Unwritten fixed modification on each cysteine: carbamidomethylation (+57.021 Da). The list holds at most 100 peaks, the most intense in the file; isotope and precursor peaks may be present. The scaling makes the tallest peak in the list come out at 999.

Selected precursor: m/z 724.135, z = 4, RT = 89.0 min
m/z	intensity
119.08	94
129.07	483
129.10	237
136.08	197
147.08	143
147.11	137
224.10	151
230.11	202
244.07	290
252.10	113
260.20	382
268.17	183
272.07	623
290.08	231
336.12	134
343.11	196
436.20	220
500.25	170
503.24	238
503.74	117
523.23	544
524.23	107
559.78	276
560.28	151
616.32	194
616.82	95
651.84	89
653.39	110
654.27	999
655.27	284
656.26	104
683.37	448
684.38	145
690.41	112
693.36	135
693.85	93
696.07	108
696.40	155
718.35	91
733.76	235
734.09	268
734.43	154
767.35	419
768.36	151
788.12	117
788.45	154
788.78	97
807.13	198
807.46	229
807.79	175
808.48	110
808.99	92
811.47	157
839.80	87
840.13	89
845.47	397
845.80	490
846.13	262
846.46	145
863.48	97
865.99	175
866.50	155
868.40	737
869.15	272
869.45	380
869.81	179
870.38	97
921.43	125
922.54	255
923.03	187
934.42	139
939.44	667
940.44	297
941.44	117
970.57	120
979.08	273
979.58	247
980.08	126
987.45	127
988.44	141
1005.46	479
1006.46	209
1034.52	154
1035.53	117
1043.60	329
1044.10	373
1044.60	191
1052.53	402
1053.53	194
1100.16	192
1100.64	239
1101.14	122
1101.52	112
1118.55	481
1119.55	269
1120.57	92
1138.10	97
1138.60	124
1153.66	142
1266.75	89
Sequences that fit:
1. ECANGYLELLDHVLLTLQKPNPDLK	0.99
Monoisotopic mass: 2892.5055 Da
Bond coverage: 16 of 24
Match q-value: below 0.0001
From protein: Talin-1 (Tln1, P26039)
Protein positions: 2242-2266
Species: Mus musculus
Observed mass: 2892.511 Da
Interpreted peaks: 129.10 -> y(1)-H2O, 136.08 -> imm Y, 147.11 -> y(1), 260.20 -> y(2), 272.07 -> b(2)-H2O, 290.08 -> b(2), 343.11 -> b(3)-H2O, 683.37 -> y(6), 684.38 -> y(6) M+1, 690.41 -> y(12)++, 696.07 -> y(18)+++, 696.40 -> y(18)+++ M+1, 733.76 -> y(19)+++, 734.09 -> y(19)+++ M+1, 734.43 -> y(19)+++ M+2, 788.12 -> y(20)+++, 788.45 -> y(20)+++ M+1, 788.78 -> y(20)+++ M+2, 807.13 -> y(21)+++, 807.46 -> y(21)+++ M+1, 807.79 -> y(21)+++ M+2, 808.48 -> y(14)++, 808.99 -> y(14)++ M+1, 811.47 -> y(7), 865.99 -> y(15)++, 866.50 -> y(15)++ M+1, 922.54 -> y(16)++, 970.57 -> y(17)-NH3++, 979.08 -> y(17)++, 979.58 -> y(17)++ M+1, 980.08 -> y(17)++ M+2, 1043.60 -> y(18)++, 1044.10 -> y(18)++ M+1, 1044.60 -> y(18)++ M+2, 1100.16 -> y(19)++, 1153.66 -> y(10), 1266.75 -> y(11)
Probable co-eluting peptide: TQGNVFATDAILATLMSCTR (3+), giving 230.11 -> b(2), 436.20 -> y(3), 500.25 -> b(5), 523.23 -> y(4), 654.27 -> y(5), 718.35 -> b(7), 767.35 -> y(6), 868.40 -> y(7), 939.44 -> y(8), 1005.46 -> b(10), 1052.53 -> y(9), 1118.55 -> b(11)

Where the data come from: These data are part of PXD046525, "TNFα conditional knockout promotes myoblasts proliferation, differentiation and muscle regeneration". Source species: Mus musculus. Sample details: material: primary myoblasts; genotype: floxed control (Tnf flox); time: 2 days differentiation; extract: nuclear protein fraction. Proteins were digested with trypsin. Tandem mass spectra were obtained on Orbitrap Exploris 480 by means of HCD fragmentation.